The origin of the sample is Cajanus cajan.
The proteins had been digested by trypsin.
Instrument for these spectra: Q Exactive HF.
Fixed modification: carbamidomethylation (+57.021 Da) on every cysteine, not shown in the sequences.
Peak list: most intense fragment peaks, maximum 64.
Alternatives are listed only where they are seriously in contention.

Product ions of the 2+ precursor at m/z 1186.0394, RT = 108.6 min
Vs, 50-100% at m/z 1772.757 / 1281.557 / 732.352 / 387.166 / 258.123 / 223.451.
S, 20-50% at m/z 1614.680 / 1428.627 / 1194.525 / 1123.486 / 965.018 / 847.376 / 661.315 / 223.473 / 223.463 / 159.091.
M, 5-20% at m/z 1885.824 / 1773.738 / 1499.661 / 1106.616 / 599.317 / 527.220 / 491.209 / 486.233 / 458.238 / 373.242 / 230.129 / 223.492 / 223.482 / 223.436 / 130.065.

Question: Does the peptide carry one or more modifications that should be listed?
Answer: None to report.

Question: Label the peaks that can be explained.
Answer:
491.209 y4
661.315 y6
732.352 y7
847.376 y8
1123.486 y10
1194.525 y11
1281.557 y12
1428.627 y13
1499.661 y14
1614.680 y15
1772.757 y17
258.123 b2
387.166 b3
486.233 b4
599.317 b5
230.129 a2
458.238 a4
159.091 imm(W)

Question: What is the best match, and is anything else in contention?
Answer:
* WAEVLSADAFSAFEDAGLDNDK [confident, 99%]

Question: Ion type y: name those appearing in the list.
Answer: y4, y6, y7, y8, y10, y11, y12, y13, y14, y15 and y17.

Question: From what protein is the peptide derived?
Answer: oligopeptidase A (KK1_012667, A0A151THA9), residues 788 to 809.

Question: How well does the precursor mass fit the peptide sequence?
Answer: The theoretical m/z is 1186.0399, which gives an error of -0.4 ppm.